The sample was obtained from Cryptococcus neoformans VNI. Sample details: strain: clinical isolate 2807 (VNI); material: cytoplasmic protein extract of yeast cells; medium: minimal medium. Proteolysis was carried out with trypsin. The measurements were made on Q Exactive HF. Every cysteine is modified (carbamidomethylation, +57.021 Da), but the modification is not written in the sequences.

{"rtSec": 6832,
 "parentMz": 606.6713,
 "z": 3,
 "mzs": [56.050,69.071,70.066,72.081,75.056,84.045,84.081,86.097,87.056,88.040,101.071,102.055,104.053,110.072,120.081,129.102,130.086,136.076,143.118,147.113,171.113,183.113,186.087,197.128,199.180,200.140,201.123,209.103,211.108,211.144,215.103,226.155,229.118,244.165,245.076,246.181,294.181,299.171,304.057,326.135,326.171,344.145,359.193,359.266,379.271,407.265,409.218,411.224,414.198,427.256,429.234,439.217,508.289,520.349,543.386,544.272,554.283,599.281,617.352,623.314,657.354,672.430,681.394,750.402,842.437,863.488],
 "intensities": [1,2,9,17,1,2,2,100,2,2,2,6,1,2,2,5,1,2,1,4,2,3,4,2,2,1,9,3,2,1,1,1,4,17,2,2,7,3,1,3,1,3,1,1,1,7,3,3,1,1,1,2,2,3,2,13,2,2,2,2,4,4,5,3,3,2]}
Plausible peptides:
* EVDLPPVIIGQIGQDPK [99%]
Chemical formula: C82H136N20O26; Precursor mass error: -0.8 ppm; Matched intensity: 83%; Bonds covered: 12 of 16; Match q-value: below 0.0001; Stretches of unproven order: E1-V2, P6-V7, G10-Q11, G13-Q14
Peak labels:
147.11 y1 +K
244.17 y2 +P
359.19 y3 +D
544.27 y5 +GQ
657.35 y6 +I
842.44 y8 +GQ
681.39 y13++
229.12 b2 +EV
344.15 b3 +D
554.28 b5 +LP
750.40 b7 +PV
863.49 b8 +I
129.10 y1-H2O
130.09 y1-NH3
226.16 y2-H2O
211.11 b2-H2O
326.14 b3-H2O
439.22 b4-H2O
102.06 a1
201.12 a2
143.12 internal IG-CO
171.11 internal IG
186.09 internal GQ
197.13 internal PV
211.14 internal LP
215.10 internal VD
294.18 internal PPV
299.17 internal IGQ
326.17 internal DLP
407.27 internal LPPV
414.20 internal IGQD
520.35 internal PPVII
70.07 imm(P)
72.08 imm(V)
84.05 imm(E-H2O)
84.08 imm(K-NH3)
86.10 imm(L/I)
88.04 imm(D)
101.07 imm(Q)